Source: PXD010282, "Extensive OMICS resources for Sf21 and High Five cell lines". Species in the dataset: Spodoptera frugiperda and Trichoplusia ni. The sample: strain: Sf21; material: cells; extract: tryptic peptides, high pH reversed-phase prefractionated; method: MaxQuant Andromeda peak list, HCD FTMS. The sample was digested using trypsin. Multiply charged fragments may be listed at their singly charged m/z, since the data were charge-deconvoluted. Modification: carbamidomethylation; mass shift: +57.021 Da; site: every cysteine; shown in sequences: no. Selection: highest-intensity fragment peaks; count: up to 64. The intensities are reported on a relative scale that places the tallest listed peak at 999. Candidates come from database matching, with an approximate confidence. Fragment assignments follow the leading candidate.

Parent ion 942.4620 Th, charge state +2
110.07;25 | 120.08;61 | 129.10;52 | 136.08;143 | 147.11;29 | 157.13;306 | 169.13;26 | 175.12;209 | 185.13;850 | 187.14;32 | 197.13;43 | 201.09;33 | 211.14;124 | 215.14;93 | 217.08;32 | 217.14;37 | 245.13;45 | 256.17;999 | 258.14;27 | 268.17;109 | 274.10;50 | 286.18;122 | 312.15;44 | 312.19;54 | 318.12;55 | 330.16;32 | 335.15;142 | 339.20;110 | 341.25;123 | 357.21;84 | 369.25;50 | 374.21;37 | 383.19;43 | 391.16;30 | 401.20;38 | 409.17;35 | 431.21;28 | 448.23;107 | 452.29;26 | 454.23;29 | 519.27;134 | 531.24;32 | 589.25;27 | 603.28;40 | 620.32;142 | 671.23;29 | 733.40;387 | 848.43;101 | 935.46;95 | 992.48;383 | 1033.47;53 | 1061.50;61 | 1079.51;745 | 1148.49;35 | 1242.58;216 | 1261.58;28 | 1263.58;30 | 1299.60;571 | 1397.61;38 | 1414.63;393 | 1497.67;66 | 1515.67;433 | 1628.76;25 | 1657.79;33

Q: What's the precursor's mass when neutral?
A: Mass (neutral) 1882.909 Da, computed as (m/z − 1.00728) × 2.

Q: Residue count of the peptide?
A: 18 residues long.

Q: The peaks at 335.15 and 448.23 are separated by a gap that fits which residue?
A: The spacing of 113.08 matches leucine or isoleucine (L/I), whose residue mass is 113.08.

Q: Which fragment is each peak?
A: 175.12 = y1 +R, 335.15 = y2 +C, 448.23 = y3 +L, 519.27 = y4 +A, 620.32 = y5 +T, 733.40 = y6 +L, 848.43 = y7 +D, 935.46 = y8 +S, 992.48 = y9 +G, 1079.51 = y10 +S, 1242.58 = y11 +Y, 1299.60 = y12 +G, 1414.63 = y13 +D, 1515.67 = y14 +T, 1628.76 = y15 +L, 185.13 = b2 +LA, 256.17 = b3 +A, 369.25 = b4 +L, 318.12 = y2-NH3, 431.21 = y3-NH3, 1061.50 = y10-H2O, 1497.67 = y14-H2O, 452.29 = b5-H2O, 157.13 = a2, 341.25 = a4, 187.14 = internal-LT-CO, 197.13 = internal-LT-H2O, 215.14 = internal-LT, 217.08 = internal-TD, 268.17 = internal-ALT-H2O, 286.18 = internal-ALT, 312.15 = internal-LTD-H2O, 330.16 = internal-LTD, 357.21 = internal-AALT, 401.20 = internal-ALTD, 136.08 = Y immonium

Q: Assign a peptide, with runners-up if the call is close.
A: LAALTDGYSGSDLTALCR
Probability: 0.99